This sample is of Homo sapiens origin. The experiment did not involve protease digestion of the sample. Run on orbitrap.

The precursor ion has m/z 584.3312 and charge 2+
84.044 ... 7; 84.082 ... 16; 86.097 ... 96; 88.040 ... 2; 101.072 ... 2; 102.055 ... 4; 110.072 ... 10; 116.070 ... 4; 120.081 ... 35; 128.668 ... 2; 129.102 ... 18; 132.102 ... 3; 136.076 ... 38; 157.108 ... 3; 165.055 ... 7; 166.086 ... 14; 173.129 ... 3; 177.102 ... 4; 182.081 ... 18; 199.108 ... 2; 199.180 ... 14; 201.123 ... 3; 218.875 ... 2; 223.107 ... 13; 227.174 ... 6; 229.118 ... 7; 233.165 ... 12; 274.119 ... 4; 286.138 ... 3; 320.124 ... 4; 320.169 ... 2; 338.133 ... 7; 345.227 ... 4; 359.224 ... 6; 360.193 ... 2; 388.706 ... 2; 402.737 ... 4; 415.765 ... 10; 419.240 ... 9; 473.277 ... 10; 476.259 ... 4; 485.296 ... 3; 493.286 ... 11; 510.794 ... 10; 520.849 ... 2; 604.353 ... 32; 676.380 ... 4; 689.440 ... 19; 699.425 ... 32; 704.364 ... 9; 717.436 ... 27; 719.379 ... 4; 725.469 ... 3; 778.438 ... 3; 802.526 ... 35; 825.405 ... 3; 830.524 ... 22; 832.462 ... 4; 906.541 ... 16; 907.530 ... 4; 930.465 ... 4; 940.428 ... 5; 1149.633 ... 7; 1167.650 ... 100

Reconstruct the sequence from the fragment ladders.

The precursor at m/z 584.3312 with charge 2+ has a neutral mass of 1166.648 Da.

Stepping through the y ions from the C-terminus, beginning from water plus a proton (19.018):
y1 166.086: +147.068 = F
y2 223.107: +57.021 = G
y3 338.133: +115.026 = D
Remaining mass between the last y ion and MH+: 829.52 = unidentified residues

With a proton (1.007) as the starting point, the b ladder from the N-terminus reads:
b2 320.169: +319.162 = a gap, perhaps R + Y
b3 419.240: +99.071 = V
b4 476.259: +57.019 = G
b5 604.353: +128.094 = K
b6 717.436: +113.083 = L/I
b7 830.524: +113.088 = L/I
From the last b ion to the whole peptide (MH+ - H2O): 319.12 = unidentified residues

So far the sequence reads (319.162 Da)VGKLLDGF, with masses in place of the unread parts. Each L may be isoleucine.

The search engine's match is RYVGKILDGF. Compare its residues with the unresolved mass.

Gap 319.162 -> RY (319.164)
Whole peptide: calculated 1166.645 Da, measured 1166.648.

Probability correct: 99%
Ion assignments: 166.086 [y1] | 223.107 [y2] | 338.133 [y3] | 320.169 [b2] | 419.240 [b3] | 476.259 [b4] | 604.353 [b5] | 717.436 [b6] | 359.224 [b6++] | 830.524 [b7] | 415.765 [b7++] | 473.277 [b8++] | 320.124 [y3-H2O] | 699.425 [b6-H2O] | 689.440 [a6] | 802.526 [a7] | 1167.650 [precursor] | 199.180 [int(IL-CO)] | 201.123 [int(LD-CO)] | 227.174 [int(IL)] | 229.118 [int(LD)] | 286.138 [int(LDG)] | 84.082 [K-NH3 immonium] | 86.097 [L/I immonium] | 88.040 [D immonium] | 120.081 [F immonium] | 136.076 [Y immonium]